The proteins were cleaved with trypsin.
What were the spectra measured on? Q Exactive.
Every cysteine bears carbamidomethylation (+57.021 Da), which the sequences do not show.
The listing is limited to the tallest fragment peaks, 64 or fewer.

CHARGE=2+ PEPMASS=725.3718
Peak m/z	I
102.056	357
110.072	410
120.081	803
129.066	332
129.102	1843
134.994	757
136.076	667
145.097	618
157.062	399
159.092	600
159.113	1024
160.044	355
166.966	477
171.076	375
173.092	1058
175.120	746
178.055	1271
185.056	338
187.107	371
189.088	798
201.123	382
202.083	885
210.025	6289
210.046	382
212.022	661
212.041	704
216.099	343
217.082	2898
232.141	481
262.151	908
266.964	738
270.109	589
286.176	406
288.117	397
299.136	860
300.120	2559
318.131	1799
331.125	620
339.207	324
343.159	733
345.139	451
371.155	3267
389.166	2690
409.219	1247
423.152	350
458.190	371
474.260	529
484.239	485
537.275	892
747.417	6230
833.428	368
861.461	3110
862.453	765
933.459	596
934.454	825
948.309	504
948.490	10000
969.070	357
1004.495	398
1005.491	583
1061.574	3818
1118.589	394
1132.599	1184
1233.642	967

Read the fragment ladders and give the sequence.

At charge 2+, a precursor m/z of 725.3718 gives a neutral mass of 1448.729 Da.

Series: y; read from: C-terminus; start: water plus a proton (19.018):
y1 175.120: +156.102 = R
y2 262.151: +87.031 = S
y3 409.219: +147.068 = F
y4 537.275: +128.056 = Q
y6 747.417: +210.142 = perhaps L/I + P (order unknown)
y7 861.461: +114.044 = N
y8 948.490: +87.029 = S
y9 1061.574: +113.084 = L/I
y10 1132.599: +71.025 = A
y11 1233.642: +101.043 = T
From the final y ion to the whole peptide (MH+): 216.09 = perhaps D + T, or E + S (order unknown)

b ladder, starting at 1.007 for a proton, read from the N-terminus:
b2 217.082: +216.075 = perhaps D + T, or E + S (order unknown)
b3 318.131: +101.049 = T
b4 389.166: +71.035 = A

Putting the steps together: [216.075 Da]TALSN[210.142 Da]QFSR. This is not a full sequence. L = Leu or Ile.

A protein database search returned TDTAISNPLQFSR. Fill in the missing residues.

- TD: calculated 216.075, observed 216.075
- PL: calculated 210.137, observed 210.142
Its calculated mass is 1448.726 Da, and the precursor gives 1448.729.

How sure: 0.99
Identified fragments: 120.081 F immonium, 145.097 internal TA-28, 173.092 internal TA, 175.120 y1, 189.088 a2, 201.123 internal IS, 202.083 internal SN, 217.082 b2, 262.151 y2, 270.109 internal DTA-18, 286.176 internal TAI, 288.117 internal DTA, 299.136 internal SNP, 300.120 b3-18, 318.131 b3, 371.155 b4-18, 389.166 b4, 409.219 y3, 484.239 b5-18, 537.275 y4, 747.417 y6, 861.461 y7, 948.490 y8, 1061.574 y9, 1132.599 y10, 1233.642 y11